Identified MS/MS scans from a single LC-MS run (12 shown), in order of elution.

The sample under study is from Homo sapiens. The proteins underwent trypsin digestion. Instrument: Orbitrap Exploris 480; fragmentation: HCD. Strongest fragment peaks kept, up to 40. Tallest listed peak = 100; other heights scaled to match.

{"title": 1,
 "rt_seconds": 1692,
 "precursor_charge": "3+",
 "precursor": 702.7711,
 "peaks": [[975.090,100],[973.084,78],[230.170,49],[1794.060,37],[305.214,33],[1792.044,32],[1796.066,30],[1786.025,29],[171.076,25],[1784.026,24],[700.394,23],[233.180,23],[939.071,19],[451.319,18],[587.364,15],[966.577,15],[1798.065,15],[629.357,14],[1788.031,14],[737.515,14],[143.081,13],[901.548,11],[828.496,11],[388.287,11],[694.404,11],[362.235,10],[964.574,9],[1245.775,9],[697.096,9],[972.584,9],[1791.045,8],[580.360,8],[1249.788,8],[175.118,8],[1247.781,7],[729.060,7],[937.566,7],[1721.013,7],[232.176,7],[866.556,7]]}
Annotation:
451.319	y1
580.360	y2
694.404	y3
737.515	b1
866.556	b2
828.496	b6++
697.096	p-NH3+++
305.214	whole tag
Suggested sequence: (+304.21)-K(+304.21)ENK(+304.21)NEK(+304.21), 90%
Monoisotopic mass: 2105.2951 Da | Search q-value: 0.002

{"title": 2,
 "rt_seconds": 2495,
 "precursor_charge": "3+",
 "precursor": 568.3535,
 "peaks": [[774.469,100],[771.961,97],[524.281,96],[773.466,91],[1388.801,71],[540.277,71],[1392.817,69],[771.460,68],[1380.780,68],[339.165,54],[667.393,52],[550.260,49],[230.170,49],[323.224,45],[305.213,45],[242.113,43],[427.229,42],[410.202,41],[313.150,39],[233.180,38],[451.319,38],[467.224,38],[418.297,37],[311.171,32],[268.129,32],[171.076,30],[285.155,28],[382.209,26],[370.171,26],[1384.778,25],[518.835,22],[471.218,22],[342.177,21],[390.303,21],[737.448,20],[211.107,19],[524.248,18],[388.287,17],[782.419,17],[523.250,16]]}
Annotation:
451.319	y1
667.393	y3
782.419	y4
418.297	b1
518.835	b4++
390.303	a1
305.213	whole tag
Suggested sequence: (+304.21)-LAK(+304.21)DSEK(+304.21), 90%
Monoisotopic mass: 1702.0447 Da | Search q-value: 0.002

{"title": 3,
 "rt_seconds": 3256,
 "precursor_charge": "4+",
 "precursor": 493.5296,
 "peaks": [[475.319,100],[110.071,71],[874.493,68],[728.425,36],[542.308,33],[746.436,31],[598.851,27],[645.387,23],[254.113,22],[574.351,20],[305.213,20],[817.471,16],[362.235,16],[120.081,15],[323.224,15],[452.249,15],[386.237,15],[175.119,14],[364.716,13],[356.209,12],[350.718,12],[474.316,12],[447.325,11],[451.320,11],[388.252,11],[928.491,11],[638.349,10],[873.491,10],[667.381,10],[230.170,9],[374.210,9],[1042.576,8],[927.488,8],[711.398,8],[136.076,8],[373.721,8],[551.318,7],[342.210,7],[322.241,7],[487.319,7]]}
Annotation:
175.119	y1
542.308	y6++
598.851	y7++
667.381	y8++
452.249	b1
551.318	b2
638.349	b3
487.319	b2-CH4SO
574.351	b3-CH4SO
110.071	immonium H
120.081	immonium F
305.213	whole tag
Suggested sequence: (+304.21)-M(+15.99)VSHLAEEFK(+304.21)R, 99%
Monoisotopic mass: 1970.0905 Da | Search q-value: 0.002

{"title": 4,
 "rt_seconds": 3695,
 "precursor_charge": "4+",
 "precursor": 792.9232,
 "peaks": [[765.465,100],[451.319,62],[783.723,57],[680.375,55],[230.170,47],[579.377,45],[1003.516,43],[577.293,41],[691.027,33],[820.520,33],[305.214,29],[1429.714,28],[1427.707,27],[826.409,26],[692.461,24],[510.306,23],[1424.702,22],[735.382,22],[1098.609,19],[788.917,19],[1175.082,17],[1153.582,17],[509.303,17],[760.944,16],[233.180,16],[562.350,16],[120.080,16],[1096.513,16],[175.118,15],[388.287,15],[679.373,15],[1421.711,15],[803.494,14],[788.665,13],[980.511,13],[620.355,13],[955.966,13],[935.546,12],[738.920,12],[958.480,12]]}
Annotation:
451.319	y1
579.377	y2
692.461	y3
820.520	y4
935.546	y5
1098.609	y6
620.355	b3
735.382	b4
1153.582	b7
577.293	b7++
691.027	b12+++
1175.082	b14++
783.723	b14+++
826.409	b15+++
562.350	y2-NH3
803.494	y4-NH3
788.665	p-NH3++++
120.080	immonium F
305.214	whole tag
788.917	p-NH3++++ isotope
Suggested sequence: (+304.21)-SVEDRFDQQK(+304.21)NDYDQLQK(+304.21), 99%
Monoisotopic mass: 3167.6669 Da | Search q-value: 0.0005

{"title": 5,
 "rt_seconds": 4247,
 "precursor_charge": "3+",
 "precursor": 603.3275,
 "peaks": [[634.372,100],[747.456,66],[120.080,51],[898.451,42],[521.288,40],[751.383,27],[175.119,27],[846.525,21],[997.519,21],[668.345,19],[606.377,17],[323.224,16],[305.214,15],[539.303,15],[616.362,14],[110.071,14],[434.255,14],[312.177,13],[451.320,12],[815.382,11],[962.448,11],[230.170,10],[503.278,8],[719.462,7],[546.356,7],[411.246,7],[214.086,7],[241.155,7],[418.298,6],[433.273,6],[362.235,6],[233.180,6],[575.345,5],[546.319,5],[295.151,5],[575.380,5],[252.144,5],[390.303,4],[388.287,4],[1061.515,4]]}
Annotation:
175.119	y1
312.177	y2
411.246	y3
539.303	y4
668.345	y5
815.382	y6
962.448	y7
1061.515	y8
434.255	b1
521.288	b2
634.372	b3
747.456	b4
846.525	b5
295.151	y2-NH3
751.383	y6-CH4SO
898.451	y7-CH4SO
997.519	y8-CH4SO
503.278	b2-H2O
616.362	b3-H2O
606.377	a3
719.462	a4
110.071	immonium H
120.080	immonium F
305.214	whole tag
Suggested sequence: (+304.21)-ESLIVFM(+15.99)EQVHR, 99%
Monoisotopic mass: 1806.9623 Da | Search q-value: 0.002

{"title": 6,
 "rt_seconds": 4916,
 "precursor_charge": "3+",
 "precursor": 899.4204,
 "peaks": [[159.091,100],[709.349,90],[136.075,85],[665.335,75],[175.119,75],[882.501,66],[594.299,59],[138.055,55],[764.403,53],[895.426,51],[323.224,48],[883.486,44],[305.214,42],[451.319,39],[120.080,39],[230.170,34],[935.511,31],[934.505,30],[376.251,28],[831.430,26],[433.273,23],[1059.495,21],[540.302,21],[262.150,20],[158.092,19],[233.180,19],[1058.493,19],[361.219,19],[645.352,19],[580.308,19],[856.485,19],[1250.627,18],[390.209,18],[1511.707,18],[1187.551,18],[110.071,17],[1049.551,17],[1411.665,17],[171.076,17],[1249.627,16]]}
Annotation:
175.119	y1
262.150	y2
390.209	y3
594.299	y5
665.335	y6
764.403	y7
934.505	y9
1249.627	y12
376.251	b1
433.273	b2
580.308	b3
709.349	b4
895.426	b5
1058.493	b6
158.092	y1-NH3
645.352	b4-CH4SO
831.430	b5-CH4SO
120.080	immonium F
136.075	immonium Y
159.091	immonium W
305.214	whole tag
935.511	y9 isotope
1059.495	b6 isotope
1250.627	y12 isotope
Suggested sequence: (+304.21)-AGM(+15.99)EWYQTC(+57.02)SNNGLVAGFQSR, 99%
Monoisotopic mass: 2695.2444 Da | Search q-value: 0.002

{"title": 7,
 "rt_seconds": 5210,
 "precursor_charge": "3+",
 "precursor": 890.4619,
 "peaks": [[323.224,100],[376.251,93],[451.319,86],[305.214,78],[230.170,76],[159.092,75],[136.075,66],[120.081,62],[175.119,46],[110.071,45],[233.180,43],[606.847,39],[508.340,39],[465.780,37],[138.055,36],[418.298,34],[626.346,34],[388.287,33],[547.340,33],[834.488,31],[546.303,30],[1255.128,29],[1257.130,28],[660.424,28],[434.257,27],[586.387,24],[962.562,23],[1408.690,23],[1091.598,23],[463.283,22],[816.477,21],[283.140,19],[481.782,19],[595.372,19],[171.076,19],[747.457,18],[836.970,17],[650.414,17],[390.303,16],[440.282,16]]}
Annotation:
175.119	y1
962.562	y5
481.782	y5++
1091.598	y6
546.303	y6++
1408.690	y9
434.257	b1
547.340	b2
660.424	b3
747.457	b4
834.488	b5
816.477	b5-H2O
159.092	immonium W
305.214	whole tag
Suggested sequence: (+304.21)-ELLSSWLQSDDEPEK(+304.21)ER, 90%
Monoisotopic mass: 2668.3841 Da | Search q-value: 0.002

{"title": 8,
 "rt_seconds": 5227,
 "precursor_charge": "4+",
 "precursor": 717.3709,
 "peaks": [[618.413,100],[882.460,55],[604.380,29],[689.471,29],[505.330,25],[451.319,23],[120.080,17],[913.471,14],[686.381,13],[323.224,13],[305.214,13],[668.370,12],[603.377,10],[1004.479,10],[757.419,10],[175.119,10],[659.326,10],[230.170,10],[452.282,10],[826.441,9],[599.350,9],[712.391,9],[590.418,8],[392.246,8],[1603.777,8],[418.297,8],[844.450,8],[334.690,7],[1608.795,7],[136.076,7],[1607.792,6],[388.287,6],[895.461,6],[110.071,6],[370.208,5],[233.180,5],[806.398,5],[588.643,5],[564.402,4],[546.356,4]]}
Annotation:
175.119	y1
659.326	y5
806.398	y6
712.391	y9++
882.460	y13++
588.643	y13+++
452.282	b1
599.350	b2
686.381	b3
757.419	b4
844.450	b5
1004.479	b6
668.370	b3-H2O
826.441	b5-H2O
120.080	immonium F
305.214	whole tag
Suggested sequence: (+304.21)-FFSASC(+57.02)VPGADK(+304.21)GQFPNLC(+57.02)R, 99%
Monoisotopic mass: 2865.4551 Da | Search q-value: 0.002

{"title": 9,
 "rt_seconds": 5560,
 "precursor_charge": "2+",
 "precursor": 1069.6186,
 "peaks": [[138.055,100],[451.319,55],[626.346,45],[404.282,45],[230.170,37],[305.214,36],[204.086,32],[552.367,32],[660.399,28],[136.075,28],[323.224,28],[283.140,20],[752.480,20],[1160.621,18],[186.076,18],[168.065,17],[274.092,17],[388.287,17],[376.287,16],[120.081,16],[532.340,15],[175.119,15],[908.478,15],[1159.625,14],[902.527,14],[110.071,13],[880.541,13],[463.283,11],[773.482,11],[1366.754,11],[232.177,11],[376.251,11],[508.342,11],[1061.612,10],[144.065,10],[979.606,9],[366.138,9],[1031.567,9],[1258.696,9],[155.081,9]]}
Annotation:
451.319	y1
552.367	y2
752.480	y4
880.541	y5
979.606	y6
404.282	b1
532.340	b2
660.399	b3
773.482	b4
902.527	b5
1031.567	b6
1159.625	b7
1258.696	b8
376.287	a1
305.214	whole tag
1160.621	b7 isotope
Suggested sequence: (+304.21)-VQQLEEQVQSLTK(+304.21), 99%
Monoisotopic mass: 2137.2240 Da | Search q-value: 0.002

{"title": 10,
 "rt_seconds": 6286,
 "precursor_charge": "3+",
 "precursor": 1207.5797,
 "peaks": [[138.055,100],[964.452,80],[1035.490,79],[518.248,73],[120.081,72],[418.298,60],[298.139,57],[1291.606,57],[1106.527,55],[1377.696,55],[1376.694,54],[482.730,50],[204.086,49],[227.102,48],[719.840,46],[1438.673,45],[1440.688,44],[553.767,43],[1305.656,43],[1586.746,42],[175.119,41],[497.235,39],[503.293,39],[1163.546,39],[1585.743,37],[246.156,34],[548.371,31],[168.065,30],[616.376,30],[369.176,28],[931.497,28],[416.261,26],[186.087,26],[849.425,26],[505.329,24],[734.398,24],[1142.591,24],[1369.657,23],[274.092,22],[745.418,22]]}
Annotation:
175.119	y1
246.156	y2
416.261	y4
503.293	y5
616.376	y6
745.418	y7
931.497	y8
1369.657	y11
1440.688	y12
418.298	b1
505.329	b2
734.398	b5
849.425	b6
964.452	b7
1035.490	b8
1106.527	b9
1163.546	b10
1291.606	b11
1438.673	b12
1585.743	b13
1142.591	y10-CH4SO
1305.656	y11-CH4SO
1376.694	y12-CH4SO
186.087	internal GQ
227.102	internal PE
298.139	internal PEA
369.176	internal PEAA
497.235	internal PEAAQ
120.081	immonium F
1377.696	y12-CH4SO isotope
1586.746	b13 isotope
Suggested sequence: (+304.21)-LSGGDDDAAGQFFPEAAQVAYQM(+15.99)WELSAVAR, 99%
Monoisotopic mass: 3619.7214 Da | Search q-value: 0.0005

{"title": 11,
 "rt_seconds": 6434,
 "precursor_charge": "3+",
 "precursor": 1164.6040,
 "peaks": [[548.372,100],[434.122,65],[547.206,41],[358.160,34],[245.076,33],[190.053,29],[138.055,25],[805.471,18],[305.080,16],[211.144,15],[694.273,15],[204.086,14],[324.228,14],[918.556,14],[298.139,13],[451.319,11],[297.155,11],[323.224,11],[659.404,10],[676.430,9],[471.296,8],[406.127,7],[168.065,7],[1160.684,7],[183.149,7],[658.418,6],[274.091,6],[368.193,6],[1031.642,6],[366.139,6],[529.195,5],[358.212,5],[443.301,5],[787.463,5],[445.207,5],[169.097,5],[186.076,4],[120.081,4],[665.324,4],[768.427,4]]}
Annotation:
451.319	y1
548.372	y2
676.430	y3
805.471	y4
918.556	y5
1031.642	y6
1160.684	y7
190.053	b1
305.080	b2
434.122	b3
547.206	b4
694.273	b5
658.418	y3-H2O
659.404	y3-NH3
787.463	y4-H2O
529.195	b4-H2O
406.127	a3
169.097	internal PA
183.149	internal PL-CO
211.144	internal PL
245.076	internal DE
297.155	internal PAQ
298.139	internal PAE
324.228	internal PLI
358.160	internal DEL
358.212	internal LFP
368.193	internal PAQA
445.207	internal FPAE
471.296	internal LFPL
120.081	immonium F
Suggested sequence: (+42.01)-M(+15.99)DELFPLIFPAEPAQASGPYVEIIEQPK(+304.21), 90%
Monoisotopic mass: 3490.7907 Da | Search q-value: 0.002

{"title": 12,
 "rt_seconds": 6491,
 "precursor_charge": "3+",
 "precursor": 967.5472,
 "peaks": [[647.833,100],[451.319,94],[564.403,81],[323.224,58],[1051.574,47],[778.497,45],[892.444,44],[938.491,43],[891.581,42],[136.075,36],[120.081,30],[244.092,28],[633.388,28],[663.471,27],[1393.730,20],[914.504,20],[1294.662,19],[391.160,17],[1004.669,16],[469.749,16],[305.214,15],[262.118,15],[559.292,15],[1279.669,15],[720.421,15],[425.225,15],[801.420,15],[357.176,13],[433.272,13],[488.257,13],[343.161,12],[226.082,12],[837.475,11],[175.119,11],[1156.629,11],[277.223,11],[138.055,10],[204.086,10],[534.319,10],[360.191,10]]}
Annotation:
451.319	y1
564.403	y2
663.471	y3
778.497	y4
891.581	y5
1004.669	y6
433.272	b1
534.319	b2
633.388	b3
720.421	b4
938.491	b6
1051.574	b7
1294.662	b9
1393.730	b10
226.082	internal NE-H2O
244.092	internal NE
262.118	internal FN
343.161	internal NEV
357.176	internal INE
391.160	internal FNE
120.081	immonium F
305.214	whole tag
Suggested sequence: (+304.21)-QTVSM(+15.99)AINEVFNELILDVLK(+304.21), 99%
Monoisotopic mass: 2899.6226 Da | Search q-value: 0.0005